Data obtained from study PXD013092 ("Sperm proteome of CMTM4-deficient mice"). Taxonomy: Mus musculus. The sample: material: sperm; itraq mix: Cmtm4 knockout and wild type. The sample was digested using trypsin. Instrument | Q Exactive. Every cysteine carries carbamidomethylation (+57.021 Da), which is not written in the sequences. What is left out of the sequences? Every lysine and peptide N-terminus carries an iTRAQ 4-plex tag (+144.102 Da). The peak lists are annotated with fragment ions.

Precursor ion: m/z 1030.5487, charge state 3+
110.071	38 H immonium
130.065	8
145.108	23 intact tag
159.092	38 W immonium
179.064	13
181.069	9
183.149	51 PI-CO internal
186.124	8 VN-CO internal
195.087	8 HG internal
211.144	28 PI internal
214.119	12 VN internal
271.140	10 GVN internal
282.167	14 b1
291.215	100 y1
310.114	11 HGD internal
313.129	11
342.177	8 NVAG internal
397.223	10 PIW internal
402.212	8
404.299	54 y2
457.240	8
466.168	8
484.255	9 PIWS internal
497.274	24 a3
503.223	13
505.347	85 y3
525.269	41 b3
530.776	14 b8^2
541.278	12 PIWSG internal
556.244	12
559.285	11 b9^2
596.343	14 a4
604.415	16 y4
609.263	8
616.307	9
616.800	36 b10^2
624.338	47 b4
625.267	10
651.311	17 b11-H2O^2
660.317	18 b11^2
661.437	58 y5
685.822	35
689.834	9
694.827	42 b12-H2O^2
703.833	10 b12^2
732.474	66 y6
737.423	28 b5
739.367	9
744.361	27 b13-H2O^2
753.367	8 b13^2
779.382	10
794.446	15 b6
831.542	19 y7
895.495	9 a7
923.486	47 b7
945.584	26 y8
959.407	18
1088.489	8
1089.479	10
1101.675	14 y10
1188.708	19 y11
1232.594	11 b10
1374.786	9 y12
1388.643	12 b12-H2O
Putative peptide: HGWVLGEHGDSSVPIWSGVNVAGVTLK
Estimated confidence: 99%
Modifications: only the fixed ones
Formula: C135[13C]6H217N37[15N]2O39
Calculated monoisotopic mass: 3088.6338 Da
Precursor error: -3.1 ppm
Intensity explained: 84%
From protein: L-lactate dehydrogenase C chain (Ldhc, P00342)
Position in protein: 186-212
Protein's organism: Mus musculus
Precursor neutral mass: 3088.624 Da
Stretches of unproven order: G2-W3, P14-I15, G18-V19